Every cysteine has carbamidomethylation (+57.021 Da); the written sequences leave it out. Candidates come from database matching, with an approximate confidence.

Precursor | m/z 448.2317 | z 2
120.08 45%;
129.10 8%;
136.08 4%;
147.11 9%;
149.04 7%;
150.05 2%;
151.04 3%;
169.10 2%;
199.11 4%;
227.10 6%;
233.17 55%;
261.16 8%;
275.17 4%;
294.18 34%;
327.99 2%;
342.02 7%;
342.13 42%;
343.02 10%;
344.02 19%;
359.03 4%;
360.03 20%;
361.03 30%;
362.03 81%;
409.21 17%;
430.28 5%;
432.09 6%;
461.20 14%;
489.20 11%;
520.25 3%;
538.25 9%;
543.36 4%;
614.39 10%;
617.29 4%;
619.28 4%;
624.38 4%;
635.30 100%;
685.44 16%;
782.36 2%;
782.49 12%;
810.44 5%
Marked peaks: {"147.11": "y1", "294.18": "y2", "409.21": "y3", "538.25": "y4", "635.30": "y5", "261.16": "b2", "129.10": "y1-H2O", "520.25": "y4-H2O", "617.29": "y5-H2O", "233.17": "a2", "199.11": "int PE-CO", "227.10": "int PE", "342.13": "int PED", "489.20": "int FPED", "120.08": "immonium F"}
Proposed sequence: LFPEDFK (95%)
Modifications: none | Formula: C44H62N8O12 | Calculated monoisotopic mass: 894.4487 Da | Precursor error: +0.1 ppm | Cleavages seen: 5 of 6 | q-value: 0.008 | Residues the ladder does not order: L1-F2

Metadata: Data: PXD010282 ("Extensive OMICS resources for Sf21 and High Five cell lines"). The study covers Spodoptera frugiperda and Trichoplusia ni. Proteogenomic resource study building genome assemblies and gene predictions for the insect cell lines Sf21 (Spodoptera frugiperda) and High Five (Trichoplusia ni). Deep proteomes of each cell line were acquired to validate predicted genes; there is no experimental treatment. Digestion protease: trypsin. Multiply charged fragments may be listed at their singly charged m/z, since the data were charge-deconvoluted.